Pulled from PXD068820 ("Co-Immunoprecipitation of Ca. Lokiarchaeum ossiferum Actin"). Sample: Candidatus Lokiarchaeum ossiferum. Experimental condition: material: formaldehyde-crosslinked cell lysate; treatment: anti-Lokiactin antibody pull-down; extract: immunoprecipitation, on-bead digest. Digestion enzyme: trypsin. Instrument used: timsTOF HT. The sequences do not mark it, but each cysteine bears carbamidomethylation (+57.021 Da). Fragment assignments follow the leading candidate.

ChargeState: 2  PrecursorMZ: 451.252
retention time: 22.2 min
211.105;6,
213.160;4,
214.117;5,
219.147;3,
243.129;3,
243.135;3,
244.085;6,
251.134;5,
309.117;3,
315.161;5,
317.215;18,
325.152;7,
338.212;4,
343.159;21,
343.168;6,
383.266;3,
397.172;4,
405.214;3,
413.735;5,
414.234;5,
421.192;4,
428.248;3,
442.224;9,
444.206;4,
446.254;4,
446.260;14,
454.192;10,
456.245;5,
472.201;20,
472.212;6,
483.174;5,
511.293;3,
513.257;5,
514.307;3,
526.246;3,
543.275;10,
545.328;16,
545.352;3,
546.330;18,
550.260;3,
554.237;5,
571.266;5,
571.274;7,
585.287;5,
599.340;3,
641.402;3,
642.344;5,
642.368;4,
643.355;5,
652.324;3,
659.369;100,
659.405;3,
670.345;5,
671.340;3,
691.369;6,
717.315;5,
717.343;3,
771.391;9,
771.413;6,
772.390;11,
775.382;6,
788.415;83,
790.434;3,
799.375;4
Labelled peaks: y3 at 317.215; y4 at 446.260; y5 at 545.328; y6 at 659.369; y7 at 788.415; b2 at 243.135; b4 at 456.245; b5 at 585.287; y4-H2O at 428.248; y6-NH3 at 642.344; y7-NH3 at 771.391; NV internal at 214.117; ENV-H2O internal at 325.152; ENV internal at 343.159; ENVE internal at 472.201
ID: IENVEVAK (confidence 0.99)
Theoretical neutral mass: 900.4916 Da
Matched intensity: 56%
Bond coverage: 5 of 7
Protein match: Ribonuclease PH (NEF87_002550, A0ABY6HS78)
Residues: 252-259
Taxon: Candidatus Lokiarchaeum
Measured neutral mass: 900.489 Da